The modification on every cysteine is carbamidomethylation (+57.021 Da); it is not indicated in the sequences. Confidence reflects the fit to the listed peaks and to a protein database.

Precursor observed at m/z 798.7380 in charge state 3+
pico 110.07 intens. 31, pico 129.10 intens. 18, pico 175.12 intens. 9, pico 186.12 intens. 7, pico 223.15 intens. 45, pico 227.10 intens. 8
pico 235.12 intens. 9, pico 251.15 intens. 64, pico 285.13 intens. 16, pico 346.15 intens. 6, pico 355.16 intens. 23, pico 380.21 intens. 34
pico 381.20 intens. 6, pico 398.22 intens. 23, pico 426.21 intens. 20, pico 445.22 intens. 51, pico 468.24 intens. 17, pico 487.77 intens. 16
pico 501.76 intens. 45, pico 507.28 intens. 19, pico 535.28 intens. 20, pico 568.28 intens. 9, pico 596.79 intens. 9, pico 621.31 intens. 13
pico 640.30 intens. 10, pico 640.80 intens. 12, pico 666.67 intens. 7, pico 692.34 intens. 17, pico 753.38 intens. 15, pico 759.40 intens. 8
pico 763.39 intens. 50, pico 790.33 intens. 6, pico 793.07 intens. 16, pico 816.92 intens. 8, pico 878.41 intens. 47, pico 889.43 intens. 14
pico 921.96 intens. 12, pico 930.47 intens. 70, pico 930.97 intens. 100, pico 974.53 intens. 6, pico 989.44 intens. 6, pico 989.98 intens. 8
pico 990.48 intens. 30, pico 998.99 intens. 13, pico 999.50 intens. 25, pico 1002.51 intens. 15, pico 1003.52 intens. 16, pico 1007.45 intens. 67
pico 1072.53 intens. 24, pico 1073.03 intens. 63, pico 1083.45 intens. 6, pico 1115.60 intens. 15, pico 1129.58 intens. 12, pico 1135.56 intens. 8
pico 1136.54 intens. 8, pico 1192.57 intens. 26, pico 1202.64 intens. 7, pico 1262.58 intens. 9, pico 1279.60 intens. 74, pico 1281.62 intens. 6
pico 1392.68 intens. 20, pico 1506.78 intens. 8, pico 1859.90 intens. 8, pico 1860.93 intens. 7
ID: HLFHPEQLISGKEDAANNFAR, very strong
Mods: none
Formula: C106H160N32O32
Theoretical neutral mass: 2393.1876 Da
Error: +1.9 ppm
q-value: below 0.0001
From protein: Tubulin alpha chain (P10873)
Taxon: Toxoplasma gondii
Precursor neutral mass: 2393.192 Da
Annotated peaks: 175.12 [y1], 507.28 [y4], 621.31 [y5], 692.34 [y6], 763.39 [y7], 878.41 [y8], 1007.45 [y9], 1135.56 [y10], 568.28 [y10 2+], 1192.57 [y11], 596.79 [y11 2+], 1279.60 [y12], 640.30 [y12 2+], 1392.68 [y13], 753.38 [y14 2+], 1859.90 [y17], 930.47 [y17 2+], 998.99 [y18 2+], 1072.53 [y19 2+], 251.15 [b2], 398.22 [b3], 535.28 [b4], 889.43 [b7], 445.22 [b7 2+], 1002.51 [b8], 501.76 [b8 2+], 1115.60 [b9], 1202.64 [b10], 989.44 [y9-H2O], 1262.58 [y12-NH3], 921.96 [y17-NH3 2+], 989.98 [y18-H2O 2+], 990.48 [y18-NH3 2+], 380.21 [b3-H2O], 223.15 [a2], 974.53 [a8], 793.07 [precursor-NH3 3+], 186.12 [internal-GK], 227.10 [internal-PE], 235.12 [internal-HP], 285.13 [internal-FH], 355.16 [internal-PEQ], 468.24 [internal-PEQL], 110.07 [immonium H], 640.80 [y12 2+ 13C], 930.97 [y17 2+ 13C], 999.50 [y18 2+ 13C], 1003.52 [b8 13C]

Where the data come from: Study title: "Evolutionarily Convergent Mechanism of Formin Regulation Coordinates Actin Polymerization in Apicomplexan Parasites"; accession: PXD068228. Sample source (organism): Toxoplasma gondii ME49. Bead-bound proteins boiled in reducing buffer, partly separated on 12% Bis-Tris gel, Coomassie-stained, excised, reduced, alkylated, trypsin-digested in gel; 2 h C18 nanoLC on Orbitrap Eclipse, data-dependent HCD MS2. Recorded for this sample: strain: ME49; extract: in-gel tryptic digest. Digestion of the proteins employed trypsin. Data were collected on Orbitrap Eclipse.